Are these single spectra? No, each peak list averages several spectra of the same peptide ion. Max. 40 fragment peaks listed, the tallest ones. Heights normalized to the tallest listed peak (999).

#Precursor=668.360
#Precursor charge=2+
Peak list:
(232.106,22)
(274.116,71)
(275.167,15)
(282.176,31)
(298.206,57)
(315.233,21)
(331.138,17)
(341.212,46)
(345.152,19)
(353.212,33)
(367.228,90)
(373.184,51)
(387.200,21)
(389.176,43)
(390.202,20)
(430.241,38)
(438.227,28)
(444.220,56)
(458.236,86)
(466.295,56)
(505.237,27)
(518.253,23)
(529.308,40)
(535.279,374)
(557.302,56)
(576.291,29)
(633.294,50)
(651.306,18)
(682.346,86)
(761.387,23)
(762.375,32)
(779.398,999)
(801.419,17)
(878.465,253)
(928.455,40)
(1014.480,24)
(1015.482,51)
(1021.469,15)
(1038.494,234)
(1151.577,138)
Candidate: AILC(cam)VPFPYQK
Estimated probability: 0.99
Modified residues: carbamidomethylation on C4; Molecular formula: C64H98N14O15S; Monoisotopic mass: 1334.7057 Da; Order not fixed by the main ion series: A1-I2, Q10-K11
Annotation: 275.167 y2; 438.227 y3; 535.279 y4; 682.346 y5; 779.398 y6; 390.202 y6^2+; 878.465 y7; 1038.494 y8; 1151.577 y9; 576.291 y9^2+; 298.206 b3; 458.236 b4; 557.302 b5; 801.419 b7; 518.253 y4-NH3; 762.375 y6-NH3; 1021.469 y8-NH3; 430.241 a4; 529.308 a5; 274.116 int LC(cam); 373.184 int LC(cam)V; 387.200 int ILC(cam); 389.176 int PYQ; 505.237 int PFPY; 633.294 int PFPYQ

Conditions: Derived from Zea mays. Precursors were fragmented using CID.